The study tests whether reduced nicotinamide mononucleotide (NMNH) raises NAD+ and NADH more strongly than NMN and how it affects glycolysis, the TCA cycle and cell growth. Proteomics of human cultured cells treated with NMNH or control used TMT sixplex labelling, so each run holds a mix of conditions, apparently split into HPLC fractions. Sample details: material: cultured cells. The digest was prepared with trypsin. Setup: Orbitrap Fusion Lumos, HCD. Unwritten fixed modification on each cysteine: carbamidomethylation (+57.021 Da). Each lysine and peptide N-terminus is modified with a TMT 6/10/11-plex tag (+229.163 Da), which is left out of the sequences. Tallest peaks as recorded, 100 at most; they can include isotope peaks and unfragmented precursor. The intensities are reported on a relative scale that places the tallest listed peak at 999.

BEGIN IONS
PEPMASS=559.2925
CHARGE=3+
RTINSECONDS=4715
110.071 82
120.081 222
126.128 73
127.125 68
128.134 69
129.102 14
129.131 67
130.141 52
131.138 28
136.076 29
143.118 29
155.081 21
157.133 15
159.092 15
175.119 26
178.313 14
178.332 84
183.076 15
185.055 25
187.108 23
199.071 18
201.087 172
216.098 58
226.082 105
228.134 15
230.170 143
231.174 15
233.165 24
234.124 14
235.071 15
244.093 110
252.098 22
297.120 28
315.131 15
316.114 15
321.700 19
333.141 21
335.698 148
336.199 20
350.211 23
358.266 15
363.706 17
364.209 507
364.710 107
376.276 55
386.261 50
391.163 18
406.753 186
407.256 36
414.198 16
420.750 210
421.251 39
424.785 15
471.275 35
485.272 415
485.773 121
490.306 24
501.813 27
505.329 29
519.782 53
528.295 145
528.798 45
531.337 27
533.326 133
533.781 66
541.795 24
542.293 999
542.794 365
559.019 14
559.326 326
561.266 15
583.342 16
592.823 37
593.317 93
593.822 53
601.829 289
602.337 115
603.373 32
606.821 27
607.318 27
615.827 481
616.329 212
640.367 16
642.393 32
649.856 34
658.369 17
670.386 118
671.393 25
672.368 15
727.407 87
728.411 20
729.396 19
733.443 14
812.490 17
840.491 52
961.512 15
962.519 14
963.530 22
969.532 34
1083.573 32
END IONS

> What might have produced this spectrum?
GVFHGIENFINEA
Probability correct: 99%

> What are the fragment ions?
110.07 -> immonium H, 120.08 -> immonium F, 126.13 -> reporter ion, 127.13 -> reporter ion, 128.13 -> reporter ion, 129.13 -> reporter ion, 130.14 -> reporter ion, 131.14 -> reporter ion, 201.09 -> y2-H2O+, 216.10 -> EN-CO internal, 226.08 -> EN-H2O internal, 228.13 -> IN internal, 230.17 -> tag ion, 231.17 -> tag ion M+1, 244.09 -> EN internal, 315.13 -> y3-H2O+, 316.11 -> y3-NH3+, 333.14 -> y3+, 335.70 -> b4++, 336.20 -> b4++ M+1, 358.27 -> a2+, 364.21 -> b5++, 364.71 -> b5++ M+1, 386.26 -> b2+, 391.16 -> ENF internal, 414.20 -> GIEN internal, 420.75 -> b6++, 421.25 -> b6++ M+1, 485.27 -> b7++, 485.77 -> b7++ M+1, 505.33 -> a3+, 533.33 -> b3+, 533.78 -> b8-NH3++, 542.29 -> b8++, 542.79 -> b8++ M+1, 606.82 -> b9-H2O++, 607.32 -> b9-H2O++ M+1, 615.83 -> b9++, 616.33 -> b9++ M+1, 642.39 -> a4+, 670.39 -> b4+, 671.39 -> b4+ M+1, 672.37 -> b10++, 727.41 -> b5+, 728.41 -> b5+ M+1, 729.40 -> b11++, 840.49 -> b6+, 969.53 -> b7+, 1083.57 -> b8+

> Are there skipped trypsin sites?
The peptide contains none.

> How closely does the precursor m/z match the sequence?
The theoretical m/z is 559.2929, which gives an error of -0.7 ppm.